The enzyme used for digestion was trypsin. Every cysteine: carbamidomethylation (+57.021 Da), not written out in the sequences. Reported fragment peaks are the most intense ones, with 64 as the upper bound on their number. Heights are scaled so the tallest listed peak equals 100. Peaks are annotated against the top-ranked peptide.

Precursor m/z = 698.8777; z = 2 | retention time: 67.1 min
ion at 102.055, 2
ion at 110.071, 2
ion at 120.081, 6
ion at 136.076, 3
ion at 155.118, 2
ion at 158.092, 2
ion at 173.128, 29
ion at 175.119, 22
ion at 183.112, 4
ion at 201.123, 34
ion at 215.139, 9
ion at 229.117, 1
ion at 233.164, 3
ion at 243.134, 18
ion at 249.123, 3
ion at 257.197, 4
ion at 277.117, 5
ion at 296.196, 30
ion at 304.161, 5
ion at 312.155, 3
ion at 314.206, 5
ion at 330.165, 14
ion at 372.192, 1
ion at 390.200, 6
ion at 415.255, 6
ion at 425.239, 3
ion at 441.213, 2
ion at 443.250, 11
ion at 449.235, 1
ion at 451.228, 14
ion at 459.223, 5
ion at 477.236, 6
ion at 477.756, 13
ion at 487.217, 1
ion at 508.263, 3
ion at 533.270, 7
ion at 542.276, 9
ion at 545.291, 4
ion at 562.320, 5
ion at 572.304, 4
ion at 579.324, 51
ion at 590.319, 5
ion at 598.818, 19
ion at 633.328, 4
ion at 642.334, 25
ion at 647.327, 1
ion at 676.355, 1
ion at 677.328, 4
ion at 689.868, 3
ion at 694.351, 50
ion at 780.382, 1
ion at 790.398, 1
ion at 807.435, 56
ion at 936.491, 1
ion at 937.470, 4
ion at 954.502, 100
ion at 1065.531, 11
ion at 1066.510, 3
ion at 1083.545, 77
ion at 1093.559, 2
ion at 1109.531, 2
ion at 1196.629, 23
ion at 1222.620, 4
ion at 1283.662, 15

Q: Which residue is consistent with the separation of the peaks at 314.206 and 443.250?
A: The residue mass of glutamate (E) is 129.043, which matches the gap of 129.044.

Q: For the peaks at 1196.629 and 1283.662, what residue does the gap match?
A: Observed 87.033, residue mass 87.032, matched to serine (S).

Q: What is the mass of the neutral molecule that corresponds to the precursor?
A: Neutral mass: 1395.741 Da; formula: (m/z − 1.00728) × 2.

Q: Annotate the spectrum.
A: E immonium at 102.055, F immonium at 120.081, y1-17 at 158.092, a2 at 173.128, y1 at 175.119, b2-18 at 183.112, b2 at 201.123, int(LE-28) at 215.139, int(LD) at 229.117, int(LE) at 243.134, int(EF-28) at 249.123, int(EF) at 277.117, b3-18 at 296.196, y2 at 304.161, int(SLE-18) at 312.155, b3 at 314.206, int(SLE) at 330.165, int(LEF-18) at 372.192, int(LEF) at 390.200, a4 at 415.255, b4-18 at 425.239, b4 at 443.250, y3 at 451.228, int(SLEF) at 477.236, y7^2 at 477.756, y8-18^2 at 533.270, y8^2 at 542.276, a5 at 562.320, b5-18 at 572.304, y4 at 579.324, b5 at 590.319, y9^2 at 598.818, y10-18^2 at 633.328, y10^2 at 642.334, y5-17 at 677.328, precursor-18^2 at 689.868, y5 at 694.351, y6 at 807.435, y7-18 at 936.491, y7-17 at 937.470, y7 at 954.502, y8-18 at 1065.531, y8-17 at 1066.510, y8 at 1083.545, y9 at 1196.629, y10 at 1283.662

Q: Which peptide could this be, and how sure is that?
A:
#1 LSLEFLDKFER	0.99

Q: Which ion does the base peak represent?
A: The peak at m/z 954.502 is the ion y7, which here means the last 7 residues (FLDKFER), charge 1+.

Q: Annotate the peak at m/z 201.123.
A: m/z 201.123 = b2; the first 2 residues (LS), charge 1+.

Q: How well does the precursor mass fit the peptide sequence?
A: Theory gives m/z 698.8772; the error is then +0.7 ppm.